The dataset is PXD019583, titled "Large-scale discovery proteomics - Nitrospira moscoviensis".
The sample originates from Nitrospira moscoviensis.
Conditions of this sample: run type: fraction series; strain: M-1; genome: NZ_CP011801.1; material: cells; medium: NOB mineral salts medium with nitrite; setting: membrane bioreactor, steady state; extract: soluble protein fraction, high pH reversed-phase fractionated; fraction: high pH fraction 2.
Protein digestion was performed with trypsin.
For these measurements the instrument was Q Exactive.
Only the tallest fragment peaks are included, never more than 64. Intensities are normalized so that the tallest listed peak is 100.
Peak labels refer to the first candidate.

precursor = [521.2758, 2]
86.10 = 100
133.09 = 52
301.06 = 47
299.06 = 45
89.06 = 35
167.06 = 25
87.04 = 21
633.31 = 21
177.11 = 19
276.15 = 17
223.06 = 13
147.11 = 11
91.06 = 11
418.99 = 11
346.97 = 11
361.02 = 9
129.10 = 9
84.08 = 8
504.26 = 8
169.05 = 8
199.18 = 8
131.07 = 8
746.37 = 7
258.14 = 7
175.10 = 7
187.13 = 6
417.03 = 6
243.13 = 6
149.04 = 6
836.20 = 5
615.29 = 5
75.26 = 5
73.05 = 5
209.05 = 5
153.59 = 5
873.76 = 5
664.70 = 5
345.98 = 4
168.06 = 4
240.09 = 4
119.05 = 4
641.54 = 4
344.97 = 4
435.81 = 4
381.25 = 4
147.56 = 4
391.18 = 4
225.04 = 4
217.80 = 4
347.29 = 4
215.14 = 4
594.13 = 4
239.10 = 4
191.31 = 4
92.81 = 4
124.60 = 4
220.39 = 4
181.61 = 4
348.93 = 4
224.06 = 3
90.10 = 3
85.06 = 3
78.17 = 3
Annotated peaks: imm(K-NH3) at 84.08 | imm(L/I) at 86.10 | y1-H2O at 129.10 | y1 at 147.11 | y2-H2O at 258.14 | y2 at 276.15 | y3 at 391.18 | y4 at 504.26 | y5-H2O at 615.29 | y5 at 633.31
Leading candidate: (pyro)-QALIELDEK
Posterior probability: 99%
Modifications: cyclisation to pyroglutamate on the N-terminus; Formula: C46H76N10O17; Theoretical neutral mass: 1040.5390 Da; Precursor error: -1.9 ppm; Matched intensity: 28%; Bond coverage: 5 of 8; Protein: Putative Outer membrane chaperone Skp (Modular protein) (NITMOv2_3539, A0A0K2GG71); Protein positions: 121-129; Protein's organism: Nitrospira moscoviensis; Residues the ladder does not order: Q1-I4